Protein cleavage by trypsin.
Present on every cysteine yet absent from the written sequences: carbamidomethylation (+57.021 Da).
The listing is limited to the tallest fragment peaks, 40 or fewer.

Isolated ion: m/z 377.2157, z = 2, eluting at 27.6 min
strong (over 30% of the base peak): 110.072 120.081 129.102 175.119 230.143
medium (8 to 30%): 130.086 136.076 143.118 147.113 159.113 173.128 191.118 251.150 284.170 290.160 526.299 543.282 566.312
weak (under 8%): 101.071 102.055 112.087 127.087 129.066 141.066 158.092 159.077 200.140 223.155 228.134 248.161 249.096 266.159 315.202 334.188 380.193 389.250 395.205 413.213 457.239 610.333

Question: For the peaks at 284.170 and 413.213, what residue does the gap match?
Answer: The separation is 129.043, consistent with glutamate (E) at residue mass 129.043.

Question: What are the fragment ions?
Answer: 102.055 [imm. E], 110.072 [imm. H], 129.102 [y1-H2O], 130.086 [y1-NH3], 147.113 [y1], 200.140 [a3], 228.134 [b3], 266.159 [y2-H2O], 284.170 [y2], 380.193 [int. LEH], 395.205 [y3-H2O], 413.213 [y3], 526.299 [y4]

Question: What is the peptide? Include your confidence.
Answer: GGLLEHK
Probability: 0.98
Next best: none in contention

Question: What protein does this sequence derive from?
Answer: Mannosyl-oligosaccharide 1,2-alpha-mannosidase IA (Man1a1, P45700), residues 466 to 472 (shared; other genes: 1).

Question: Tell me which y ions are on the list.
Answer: y1, y2, y3 and y4.

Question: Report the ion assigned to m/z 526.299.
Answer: At m/z 526.299 the ion is y4, which denotes the last 4 residues (LEHK), charge 1+.

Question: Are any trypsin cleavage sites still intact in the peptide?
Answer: None.